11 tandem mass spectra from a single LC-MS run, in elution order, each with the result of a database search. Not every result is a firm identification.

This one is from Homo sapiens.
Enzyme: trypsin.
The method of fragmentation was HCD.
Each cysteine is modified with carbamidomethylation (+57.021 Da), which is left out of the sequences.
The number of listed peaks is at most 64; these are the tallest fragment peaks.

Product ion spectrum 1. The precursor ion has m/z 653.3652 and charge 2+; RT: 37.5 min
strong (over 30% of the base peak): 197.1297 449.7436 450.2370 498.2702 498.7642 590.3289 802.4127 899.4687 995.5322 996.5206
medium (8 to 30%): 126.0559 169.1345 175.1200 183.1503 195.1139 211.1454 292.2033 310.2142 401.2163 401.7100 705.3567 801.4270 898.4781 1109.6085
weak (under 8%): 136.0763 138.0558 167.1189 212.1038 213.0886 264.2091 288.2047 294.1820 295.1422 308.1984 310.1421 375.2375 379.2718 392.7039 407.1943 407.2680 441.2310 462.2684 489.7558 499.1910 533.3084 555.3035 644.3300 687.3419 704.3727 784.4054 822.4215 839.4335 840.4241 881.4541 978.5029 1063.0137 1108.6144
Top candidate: VPLPPPN(deam)GASSLR
Estimated probability: 0.99
Calculated mass: 1304.7089 Da
Mass error: +5.4 ppm
Protein match: Amine oxidase [copper-containing] 2 (AOC2, O75106)
Fragment ions:
| m/z | ion |
|---|---|
| 167.1189 | internal-PP-CO |
| 169.1345 | a2 |
| 175.1200 | y1 |
| 183.1503 | internal-PL-CO |
| 195.1139 | internal-PP |
| 197.1297 | b2 |
| 211.1454 | internal-PL |
| 213.0886 | internal-PN(deam) |
| 288.2047 | y2 |
| 292.2033 | b3-H2O |
| 308.1984 | internal-PLP |
| 310.1421 | internal-PPN(deam) |
| 310.2142 | b3 |
| 375.2375 | y3 |
| 379.2718 | a4 |
| 392.7039 | y8-H2O^2+ |
| 401.7100 | y8^2+ |
| 407.1943 | internal-PPPN(deam) |
| 407.2680 | b4 |
| 441.2310 | y9-H2O^2+ |
| 450.2370 | y9^2+ |
| 462.2684 | y4 |
| 489.7558 | y10-H2O^2+ |
| 498.7642 | y10^2+ |
| 533.3084 | y5 |
| 555.3035 | y11^2+ |
| 590.3289 | y6 |
| 687.3419 | y7-H2O |
| 705.3567 | y7 |
| 784.4054 | y8-H2O |
| 802.4127 | y8 |
| 881.4541 | y9-H2O |
| 899.4687 | y9 |
| 978.5029 | y10-H2O |
| 996.5206 | y10 |
| 1109.6085 | y11 |

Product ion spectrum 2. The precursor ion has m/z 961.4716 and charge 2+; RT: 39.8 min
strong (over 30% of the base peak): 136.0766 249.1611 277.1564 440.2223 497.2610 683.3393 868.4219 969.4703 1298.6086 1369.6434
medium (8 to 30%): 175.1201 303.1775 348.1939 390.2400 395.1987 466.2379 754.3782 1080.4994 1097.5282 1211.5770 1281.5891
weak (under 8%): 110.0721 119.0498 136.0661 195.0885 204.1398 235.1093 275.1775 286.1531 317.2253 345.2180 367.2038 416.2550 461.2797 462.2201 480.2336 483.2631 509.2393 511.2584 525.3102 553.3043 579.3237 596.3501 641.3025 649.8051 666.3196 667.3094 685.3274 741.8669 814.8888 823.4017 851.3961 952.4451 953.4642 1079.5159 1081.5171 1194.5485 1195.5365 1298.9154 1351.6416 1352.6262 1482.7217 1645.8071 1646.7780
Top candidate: YLYLASNQTNAWGHQR
Estimated probability: 0.99
Calculated mass: 1920.9231 Da
Mass error: +2.9 ppm
Protein match: Amine oxidase [copper-containing] 2 (AOC2, O75106)
Fragment ions:
| m/z | ion |
|---|---|
| 110.0721 | imm. H |
| 136.0766 | imm. Y |
| 175.1201 | y1 |
| 195.0885 | internal-GH |
| 249.1611 | a2 |
| 277.1564 | b2 |
| 286.1531 | y2-NH3 |
| 303.1775 | y2 |
| 348.1939 | internal-YLA |
| 390.2400 | internal-LYL |
| 440.2223 | b3 |
| 461.2797 | internal-LYLA |
| 480.2336 | y4-NH3 |
| 497.2610 | y4 |
| 525.3102 | a4 |
| 553.3043 | b4 |
| 641.3025 | y11-NH3^2+ |
| 649.8051 | y11^2+ |
| 666.3196 | y5-NH3 |
| 683.3393 | y5 |
| 685.3274 | y12^2+ |
| 741.8669 | y13^2+ |
| 754.3782 | y6 |
| 814.8888 | y14-NH3^2+ |
| 823.4017 | y14^2+ |
| 851.3961 | y7-NH3 |
| 868.4219 | y7 |
| 952.4451 | y8-NH3 |
| 969.4703 | y8 |
| 1079.5159 | y9-H2O |
| 1080.4994 | y9-NH3 |
| 1097.5282 | y9 |
| 1194.5485 | y10-NH3 |
| 1211.5770 | y10 |
| 1281.5891 | y11-NH3 |
| 1298.6086 | y11 |
| 1351.6416 | y12-H2O |
| 1352.6262 | y12-NH3 |
| 1369.6434 | y12 |
| 1482.7217 | b13 |
| 1645.8071 | y14 |

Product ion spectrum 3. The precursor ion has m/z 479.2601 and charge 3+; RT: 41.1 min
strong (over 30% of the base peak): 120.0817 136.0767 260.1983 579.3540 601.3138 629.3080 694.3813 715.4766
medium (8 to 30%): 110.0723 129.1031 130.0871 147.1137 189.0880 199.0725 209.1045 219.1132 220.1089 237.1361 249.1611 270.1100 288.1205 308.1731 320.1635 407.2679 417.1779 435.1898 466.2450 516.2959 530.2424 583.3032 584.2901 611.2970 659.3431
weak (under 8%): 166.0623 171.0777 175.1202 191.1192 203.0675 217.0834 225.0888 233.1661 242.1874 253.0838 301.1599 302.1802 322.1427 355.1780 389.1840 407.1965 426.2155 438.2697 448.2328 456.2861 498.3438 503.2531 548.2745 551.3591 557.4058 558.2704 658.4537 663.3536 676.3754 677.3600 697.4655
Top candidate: VHATGYIN(deam)TAFLK
Estimated probability: 0.99
Calculated mass: 1434.7507 Da
Mass error: +5.4 ppm
Protein match: Amine oxidase [copper-containing] 2 (AOC2, O75106)
Fragment ions:
| m/z | ion |
|---|---|
| 110.0723 | imm. H |
| 120.0817 | imm. F |
| 129.1031 | y1-H2O |
| 130.0871 | y1-NH3 |
| 136.0767 | imm. Y |
| 147.1137 | y1 |
| 189.0880 | internal-N(deam)T-CO |
| 191.1192 | internal-AF-CO |
| 199.0725 | internal-N(deam)T-H2O |
| 209.1045 | internal-HA |
| 217.0834 | internal-N(deam)T |
| 219.1132 | internal-AF |
| 237.1361 | b2 |
| 242.1874 | y2-H2O |
| 260.1983 | y2 |
| 270.1100 | internal-N(deam)TA-H2O |
| 288.1205 | internal-N(deam)TA |
| 308.1731 | b3 |
| 320.1635 | internal-TAF |
| 322.1427 | internal-TGY |
| 407.2679 | y3 |
| 435.1898 | internal-N(deam)TAF |
| 448.2328 | b5-H2O |
| 466.2450 | b5 |
| 579.3540 | y5 |
| 601.3138 | a6 |
| 611.2970 | b6-H2O |
| 629.3080 | b6 |
| 676.3754 | y6-H2O |
| 677.3600 | y6-NH3 |
| 694.3813 | y6 |

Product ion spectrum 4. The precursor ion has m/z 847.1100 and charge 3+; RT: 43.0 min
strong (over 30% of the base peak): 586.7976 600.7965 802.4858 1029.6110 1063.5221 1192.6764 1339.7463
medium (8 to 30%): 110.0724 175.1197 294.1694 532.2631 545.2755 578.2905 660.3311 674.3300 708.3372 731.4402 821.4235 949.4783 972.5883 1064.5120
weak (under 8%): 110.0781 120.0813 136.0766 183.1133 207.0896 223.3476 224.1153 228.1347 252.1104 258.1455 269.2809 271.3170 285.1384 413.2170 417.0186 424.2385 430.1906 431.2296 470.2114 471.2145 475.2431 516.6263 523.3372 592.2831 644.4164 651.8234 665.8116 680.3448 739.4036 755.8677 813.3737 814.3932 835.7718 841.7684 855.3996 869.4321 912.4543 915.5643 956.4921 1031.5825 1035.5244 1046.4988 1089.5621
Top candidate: RHHNYLQNHFYGGLASSALVVR
Estimated probability: 0.99
Calculated mass: 2538.2993 Da
Mass error: +3.5 ppm
Protein match: Amine oxidase [copper-containing] 2 (AOC2, O75106)
Fragment ions:
| m/z | ion |
|---|---|
| 110.0724 | imm. H |
| 120.0813 | imm. F |
| 136.0766 | imm. Y |
| 175.1197 | y1 |
| 224.1153 | internal-HN-CO |
| 228.1347 | internal-GGL |
| 252.1104 | internal-HN |
| 285.1384 | internal-HF |
| 294.1694 | b2 |
| 413.2170 | b3-H2O |
| 431.2296 | b3 |
| 475.2431 | b7^2+ |
| 532.2631 | b8^2+ |
| 545.2755 | b4 |
| 592.2831 | b9-NH3^2+ |
| 600.7965 | b9^2+ |
| 644.4164 | y6 |
| 665.8116 | b10-NH3^2+ |
| 674.3300 | b10^2+ |
| 680.3448 | a5 |
| 708.3372 | b5 |
| 731.4402 | y7 |
| 755.8677 | b11^2+ |
| 802.4858 | y8 |
| 821.4235 | b6 |
| 869.4321 | b14^2+ |
| 915.5643 | y9 |
| 949.4783 | b7 |
| 972.5883 | y10 |
| 1029.6110 | y11 |
| 1035.5244 | a8 |
| 1046.4988 | b8-NH3 |
| 1063.5221 | b8 |
| 1192.6764 | y12 |
| 1339.7463 | y13 |

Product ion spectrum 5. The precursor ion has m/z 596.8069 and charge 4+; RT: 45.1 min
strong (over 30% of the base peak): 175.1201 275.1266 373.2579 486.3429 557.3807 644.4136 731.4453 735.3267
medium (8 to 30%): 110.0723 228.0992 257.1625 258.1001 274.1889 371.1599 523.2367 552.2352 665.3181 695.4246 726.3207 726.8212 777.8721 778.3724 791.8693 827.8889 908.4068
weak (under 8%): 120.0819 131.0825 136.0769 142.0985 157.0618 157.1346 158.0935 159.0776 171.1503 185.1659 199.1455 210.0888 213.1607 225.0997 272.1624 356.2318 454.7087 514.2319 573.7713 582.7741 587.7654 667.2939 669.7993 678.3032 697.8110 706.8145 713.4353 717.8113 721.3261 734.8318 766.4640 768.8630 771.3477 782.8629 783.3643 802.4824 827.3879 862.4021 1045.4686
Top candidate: HHNYLQN(deam)HFYGGLASSALVVR
Estimated probability: 0.60
Could also be: HHNYLQ(deam)NHFYGGLASSALVVR, 0.35
Positional isomers that this scan does not fully resolve.
Protein match: Amine oxidase [copper-containing] 2 (AOC2, O75106)
Fragment ions (first sequence):
| m/z | ion |
|---|---|
| 110.0723 | imm. H |
| 120.0819 | imm. F |
| 131.0825 | internal-AS-CO |
| 136.0769 | imm. Y |
| 158.0935 | y1-NH3 |
| 159.0776 | internal-AS |
| 171.1503 | internal-VV-CO |
| 175.1201 | y1 |
| 185.1659 | internal-LV-CO |
| 199.1455 | internal-VV |
| 213.1607 | internal-LV |
| 257.1625 | y2-NH3 |
| 272.1624 | internal-LAS |
| 274.1889 | y2 |
| 275.1266 | b2 |
| 356.2318 | y3-NH3 |
| 371.1599 | b3-H2O |
| 373.2579 | y3 |
| 454.7087 | b7^2+ |
| 486.3429 | y4 |
| 514.2319 | b8-H2O^2+ |
| 523.2367 | b8^2+ |
| 552.2352 | b4 |
| 557.3807 | y5 |
| 587.7654 | b9-H2O^2+ |
| 644.4136 | y6 |
| 665.3181 | b5 |
| 678.3032 | b10^2+ |
| 697.8110 | b11-H2O^2+ |
| 706.8145 | b11^2+ |
| 713.4353 | y7-H2O |
| 726.3207 | b12-H2O^2+ |
| 726.8212 | b12-H2O^2+ isotope |
| 731.4453 | y7 |
| 735.3267 | b12^2+ |
| 782.8629 | b13-H2O^2+ |
| 783.3643 | b13-H2O^2+ isotope |
| 791.8693 | b13^2+ |
| 802.4824 | y8 |
| 827.3879 | b14^2+ |
| 827.8889 | b14^2+ isotope |
| 908.4068 | b7 |
| 1045.4686 | b8 |

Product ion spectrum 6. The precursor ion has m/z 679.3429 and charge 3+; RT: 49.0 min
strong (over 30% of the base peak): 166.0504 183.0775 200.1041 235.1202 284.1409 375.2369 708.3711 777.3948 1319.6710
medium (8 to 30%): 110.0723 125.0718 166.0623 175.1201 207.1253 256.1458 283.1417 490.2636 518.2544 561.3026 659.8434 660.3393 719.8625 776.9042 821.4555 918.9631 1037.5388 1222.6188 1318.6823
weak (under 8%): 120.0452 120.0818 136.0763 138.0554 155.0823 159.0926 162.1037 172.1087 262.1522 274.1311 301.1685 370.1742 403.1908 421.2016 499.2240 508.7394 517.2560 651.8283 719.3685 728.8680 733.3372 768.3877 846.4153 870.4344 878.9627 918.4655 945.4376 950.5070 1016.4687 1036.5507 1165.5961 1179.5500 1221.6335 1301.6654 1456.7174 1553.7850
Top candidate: AQPWPHPGQSQ(deam)LFADLSR
Estimated probability: 0.85
Could also be: AQPWPHPGQ(deam)SQLFADLSR, 0.10
Positional isomers that this scan does not fully resolve.
Calculated mass: 2034.9912 Da
Mass error: +7.7 ppm
Protein match: Amine oxidase [copper-containing] 2 (AOC2, O75106)
Fragment ions (first sequence):
| m/z | ion |
|---|---|
| 110.0723 | imm. H |
| 120.0818 | imm. F |
| 155.0823 | internal-PG |
| 159.0926 | imm. W |
| 172.1087 | a2 |
| 175.1201 | y1 |
| 183.0775 | b2-NH3 |
| 200.1041 | b2 |
| 207.1253 | internal-PH-CO |
| 235.1202 | internal-PH |
| 256.1458 | internal-PW-CO |
| 262.1522 | y2 |
| 283.1417 | internal-PGQ |
| 284.1409 | internal-PW |
| 370.1742 | internal-PGQS |
| 375.2369 | y3 |
| 421.2016 | internal-WPH |
| 490.2636 | y4 |
| 517.2560 | internal-PHPGQ |
| 518.2544 | internal-PWPH |
| 561.3026 | y5 |
| 651.8283 | y12-NH3^2+ |
| 660.3393 | y12^2+ |
| 708.3711 | y6 |
| 719.8625 | y13-H2O^2+ |
| 728.8680 | y13^2+ |
| 768.3877 | y14-H2O^2+ |
| 777.3948 | y14^2+ |
| 821.4555 | y7 |
| 870.4344 | y15^2+ |
| 918.9631 | y16^2+ |
| 950.5070 | y8 |
| 1037.5388 | y9 |
| 1165.5961 | y10 |
| 1222.6188 | y11 |
| 1301.6654 | y12-H2O |
| 1319.6710 | y12 |
| 1456.7174 | y13 |
| 1553.7850 | y14 |

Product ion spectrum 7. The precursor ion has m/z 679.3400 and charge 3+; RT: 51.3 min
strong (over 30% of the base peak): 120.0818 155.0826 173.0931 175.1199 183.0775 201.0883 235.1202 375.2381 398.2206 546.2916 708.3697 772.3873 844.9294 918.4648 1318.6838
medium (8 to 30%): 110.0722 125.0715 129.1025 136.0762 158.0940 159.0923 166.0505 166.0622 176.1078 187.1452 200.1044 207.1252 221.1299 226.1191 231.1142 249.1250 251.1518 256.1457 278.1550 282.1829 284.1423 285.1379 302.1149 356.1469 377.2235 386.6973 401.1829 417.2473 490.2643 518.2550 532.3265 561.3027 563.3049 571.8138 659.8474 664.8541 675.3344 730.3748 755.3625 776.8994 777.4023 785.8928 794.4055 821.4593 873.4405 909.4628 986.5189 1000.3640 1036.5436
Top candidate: AQ(deam)PWPHPGQSQLFADLSR
Estimated probability: 0.90
Could also be: AQPWPHPGQSQLFADLSR isolated at M+1, 0.05
A deamidated peptide is hard to tell from a heavier isotope of the unmodified one.
Calculated mass: 2034.9912 Da
Mass error: +3.4 ppm
Protein match: Amine oxidase [copper-containing] 2 (AOC2, O75106)
Fragment ions (first sequence):
| m/z | ion |
|---|---|
| 110.0722 | imm. H |
| 120.0818 | imm. F |
| 155.0826 | internal-PG |
| 158.0940 | y1-NH3 |
| 159.0923 | imm. W |
| 173.0931 | a2 |
| 175.1199 | y1 |
| 183.0775 | b2-H2O |
| 201.0883 | b2 |
| 207.1252 | internal-PH-CO |
| 235.1202 | internal-PH |
| 256.1457 | internal-PW-CO |
| 284.1423 | internal-PW |
| 375.2381 | y3 |
| 401.1829 | internal-GQSQ |
| 490.2643 | y4 |
| 518.2550 | internal-PWPH |
| 561.3027 | y5 |
| 659.8474 | y12^2+ |
| 708.3697 | y6 |
| 776.8994 | y14^2+ |
| 777.4023 | y14^2+ isotope |
| 821.4593 | y7 |
| 909.4628 | y16-H2O^2+ |
| 918.4648 | y16^2+ |
| 1036.5436 | y9 |
| 1318.6838 | y12 |

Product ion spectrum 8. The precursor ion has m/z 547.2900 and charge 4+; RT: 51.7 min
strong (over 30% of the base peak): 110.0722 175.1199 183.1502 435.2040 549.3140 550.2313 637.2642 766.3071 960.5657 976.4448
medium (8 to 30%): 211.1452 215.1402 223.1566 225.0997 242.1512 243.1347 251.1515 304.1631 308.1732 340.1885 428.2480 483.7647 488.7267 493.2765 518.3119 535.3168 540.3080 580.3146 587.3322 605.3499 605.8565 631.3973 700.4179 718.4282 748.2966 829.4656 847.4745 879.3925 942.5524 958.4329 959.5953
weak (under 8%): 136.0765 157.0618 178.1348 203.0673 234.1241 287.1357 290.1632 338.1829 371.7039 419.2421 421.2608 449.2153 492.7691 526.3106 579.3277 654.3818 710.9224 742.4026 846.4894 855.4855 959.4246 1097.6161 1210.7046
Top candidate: IQ(deam)IHSPLGIHIPLESDMER
Estimated probability: 0.99
Calculated mass: 2185.1201 Da
Mass error: +4.9 ppm
Protein match: Amine oxidase [copper-containing] 2 (AOC2, O75106)
Fragment ions:
| m/z | ion |
|---|---|
| 110.0722 | imm. H |
| 175.1199 | y1 |
| 183.1502 | internal-PL-CO |
| 203.0673 | internal-SD |
| 211.1452 | internal-PL |
| 215.1402 | a2 |
| 223.1566 | internal-IH-CO |
| 225.0997 | internal-HS |
| 243.1347 | b2 |
| 251.1515 | internal-IH |
| 287.1357 | y2-NH3 |
| 304.1631 | y2 |
| 308.1732 | internal-GIH |
| 338.1829 | internal-IHS |
| 340.1885 | internal-PLE |
| 421.2608 | internal-LGIH |
| 435.2040 | y3 |
| 488.7267 | y8^2+ |
| 493.2765 | b4 |
| 518.3119 | internal-PLGIH |
| 540.3080 | b10-H2O^2+ |
| 549.3140 | b10^2+ |
| 550.2313 | y4 |
| 580.3146 | b5 |
| 605.8565 | b11^2+ |
| 631.3973 | internal-PLGIHI |
| 637.2642 | y5 |
| 654.3818 | b12^2+ |
| 710.9224 | b13^2+ |
| 748.2966 | y6-H2O |
| 766.3071 | y6 |
| 829.4656 | b8-H2O |
| 847.4745 | b8 |
| 879.3925 | y7 |
| 942.5524 | b9-H2O |
| 958.4329 | y8-H2O |
| 959.4246 | y8-NH3 |
| 976.4448 | y8 |
| 1097.6161 | b10 |
| 1210.7046 | b11 |

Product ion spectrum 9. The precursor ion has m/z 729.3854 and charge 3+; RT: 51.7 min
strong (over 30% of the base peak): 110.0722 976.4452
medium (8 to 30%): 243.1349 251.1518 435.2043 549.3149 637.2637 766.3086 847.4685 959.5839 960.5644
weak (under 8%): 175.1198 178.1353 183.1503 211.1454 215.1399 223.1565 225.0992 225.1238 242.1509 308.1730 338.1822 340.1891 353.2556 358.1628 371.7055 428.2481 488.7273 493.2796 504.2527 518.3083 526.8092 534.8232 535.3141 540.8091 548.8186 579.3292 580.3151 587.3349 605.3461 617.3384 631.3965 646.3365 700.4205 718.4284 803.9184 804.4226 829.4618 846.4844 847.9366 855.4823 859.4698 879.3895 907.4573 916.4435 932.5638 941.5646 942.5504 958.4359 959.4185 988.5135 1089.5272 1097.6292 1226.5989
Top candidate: IQ(deam)IHSPLGIHIPLESDMER
Estimated probability: 0.98
Calculated mass: 2185.1201 Da
Mass error: +6.5 ppm
Protein match: Amine oxidase [copper-containing] 2 (AOC2, O75106)
Fragment ions:
| m/z | ion |
|---|---|
| 110.0722 | imm. H |
| 175.1198 | y1 |
| 183.1503 | internal-PL-CO |
| 211.1454 | internal-PL |
| 215.1399 | a2 |
| 223.1565 | internal-IH-CO |
| 225.0992 | internal-HS |
| 225.1238 | b2-H2O |
| 243.1349 | b2 |
| 251.1518 | internal-IH |
| 308.1730 | internal-GIH |
| 338.1822 | internal-IHS |
| 340.1891 | internal-PLE |
| 435.2043 | y3 |
| 488.7273 | y8^2+ |
| 493.2796 | b4 |
| 518.3083 | internal-PLGIH |
| 549.3149 | b10^2+ |
| 580.3151 | b5 |
| 631.3965 | internal-PLGIHI |
| 637.2637 | y5 |
| 766.3086 | y6 |
| 803.9184 | y14^2+ |
| 804.4226 | y14^2+ isotope |
| 829.4618 | b8-H2O |
| 847.4685 | b8 |
| 879.3895 | y7 |
| 907.4573 | y16-NH3^2+ |
| 932.5638 | a9 |
| 942.5504 | b9-H2O |
| 958.4359 | y8-H2O |
| 959.4185 | y8-NH3 |
| 960.5644 | b9 |
| 976.4452 | y8 |
| 1089.5272 | y9 |
| 1097.6292 | b10 |
| 1226.5989 | y10 |

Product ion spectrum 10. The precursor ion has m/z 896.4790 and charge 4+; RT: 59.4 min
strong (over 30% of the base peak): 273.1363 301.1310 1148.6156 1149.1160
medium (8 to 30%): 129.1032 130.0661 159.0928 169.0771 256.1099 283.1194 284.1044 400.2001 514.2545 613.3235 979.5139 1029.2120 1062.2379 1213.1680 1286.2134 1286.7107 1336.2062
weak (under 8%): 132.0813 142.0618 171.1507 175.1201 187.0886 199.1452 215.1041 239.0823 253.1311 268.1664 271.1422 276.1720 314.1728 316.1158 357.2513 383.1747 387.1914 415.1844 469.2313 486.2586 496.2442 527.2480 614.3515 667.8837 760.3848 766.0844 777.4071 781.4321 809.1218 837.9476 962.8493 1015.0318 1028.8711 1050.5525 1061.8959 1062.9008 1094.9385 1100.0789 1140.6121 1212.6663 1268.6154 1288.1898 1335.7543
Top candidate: NWVVAEDVVFKPVAAPWNPEHWLQRPQLTR
Estimated probability: 0.99
Calculated mass: 3581.8684 Da
Mass error: +5.2 ppm
Protein match: Amine oxidase [copper-containing] 2 (AOC2, O75106)
Fragment ions:
| m/z | ion |
|---|---|
| 159.0928 | imm. W |
| 171.1507 | internal-VV-CO |
| 175.1201 | y1 |
| 199.1452 | internal-VV |
| 215.1041 | internal-DV |
| 268.1664 | internal-PVA |
| 273.1363 | a2 |
| 276.1720 | y2 |
| 283.1194 | b2-H2O |
| 284.1044 | b2-NH3 |
| 301.1310 | b2 |
| 314.1728 | internal-DVV |
| 316.1158 | internal-AED |
| 383.1747 | b3-NH3 |
| 400.2001 | b3 |
| 415.1844 | internal-VAED |
| 614.3515 | y5 |
| 667.8837 | y10^2+ |
| 766.0844 | y19^3+ |
| 837.9476 | y13^2+ |
| 979.5139 | y15^2+ |
| 1015.0318 | y16^2+ |
| 1028.8711 | y26^3+ |
| 1029.2120 | y26^3+ isotope |
| 1050.5525 | y17^2+ |
| 1061.8959 | y27^3+ |
| 1094.9385 | y28^3+ |
| 1100.0789 | y18^2+ |
| 1148.6156 | y19^2+ |
| 1149.1160 | y19^2+ isotope |
| 1212.6663 | y20^2+ |
| 1213.1680 | y20^2+ isotope |
| 1286.2134 | y21^2+ |
| 1286.7107 | y21^2+ isotope |
| 1335.7543 | y22^2+ |

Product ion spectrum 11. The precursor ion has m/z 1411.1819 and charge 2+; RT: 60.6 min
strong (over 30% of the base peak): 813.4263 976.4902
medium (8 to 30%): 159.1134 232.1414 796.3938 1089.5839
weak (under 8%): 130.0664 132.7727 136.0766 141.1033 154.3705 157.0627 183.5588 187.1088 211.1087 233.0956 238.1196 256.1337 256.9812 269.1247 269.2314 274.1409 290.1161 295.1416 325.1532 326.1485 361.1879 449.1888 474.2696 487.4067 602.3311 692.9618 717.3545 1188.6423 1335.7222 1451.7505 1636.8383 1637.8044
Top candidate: SVSSVGNYDYIWDFVLYPNGALEGR
Estimated probability: 0.99
Calculated mass: 2820.3395 Da
Mass error: +3.5 ppm
Protein match: Amine oxidase [copper-containing] 2 (AOC2, O75106)
Fragment ions:
| m/z | ion |
|---|---|
| 136.0766 | imm. Y |
| 159.1134 | a2 |
| 187.1088 | b2 |
| 232.1414 | y2 |
| 256.1337 | b3-H2O |
| 269.1247 | internal-PNG |
| 274.1409 | b3 |
| 361.1879 | y3 |
| 474.2696 | y4 |
| 602.3311 | y6 |
| 717.3545 | y13-NH3^2+ |
| 796.3938 | y8-NH3 |
| 813.4263 | y8 |
| 976.4902 | y9 |
| 1089.5839 | y10 |
| 1188.6423 | y11 |
| 1335.7222 | y12 |
| 1636.8383 | y14 |